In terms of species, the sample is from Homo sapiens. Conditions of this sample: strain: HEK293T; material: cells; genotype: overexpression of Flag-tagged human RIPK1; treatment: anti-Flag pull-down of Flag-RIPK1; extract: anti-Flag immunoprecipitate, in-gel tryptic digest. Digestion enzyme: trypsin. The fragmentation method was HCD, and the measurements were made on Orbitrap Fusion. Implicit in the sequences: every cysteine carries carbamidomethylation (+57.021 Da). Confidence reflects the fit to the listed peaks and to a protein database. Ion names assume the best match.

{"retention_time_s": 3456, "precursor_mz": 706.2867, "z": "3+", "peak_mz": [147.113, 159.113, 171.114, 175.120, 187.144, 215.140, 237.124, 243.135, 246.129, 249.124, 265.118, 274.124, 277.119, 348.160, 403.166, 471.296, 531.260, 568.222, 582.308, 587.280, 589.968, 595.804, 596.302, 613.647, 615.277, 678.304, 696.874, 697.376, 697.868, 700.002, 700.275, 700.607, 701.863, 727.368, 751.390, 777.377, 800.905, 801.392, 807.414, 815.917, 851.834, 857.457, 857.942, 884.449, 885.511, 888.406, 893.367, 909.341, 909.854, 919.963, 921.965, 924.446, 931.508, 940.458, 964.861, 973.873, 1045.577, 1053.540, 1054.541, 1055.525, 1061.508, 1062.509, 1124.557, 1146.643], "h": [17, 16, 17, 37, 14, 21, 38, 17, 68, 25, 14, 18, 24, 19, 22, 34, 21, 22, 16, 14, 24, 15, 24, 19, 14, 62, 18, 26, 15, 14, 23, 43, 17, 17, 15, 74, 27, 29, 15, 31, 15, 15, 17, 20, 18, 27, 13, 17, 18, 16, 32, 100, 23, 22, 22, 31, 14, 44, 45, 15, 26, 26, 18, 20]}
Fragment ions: 175.120 (y1 +R), 888.406 (y6), 851.834 (y13++), 909.341 (y14++ +D), 973.873 (y15++ +E), 171.114 (b2 +GL), 964.861 (y15-H2O++), 700.275 (p-H2O+++), 700.607 (p-NH3+++)
Rank 1: GLEDNQGGQYESWNYYR with a calcium ion in place of two protons (+37.947 Da); the site is not settled (uncertain, 40%)
Observed mass: 2115.838 Da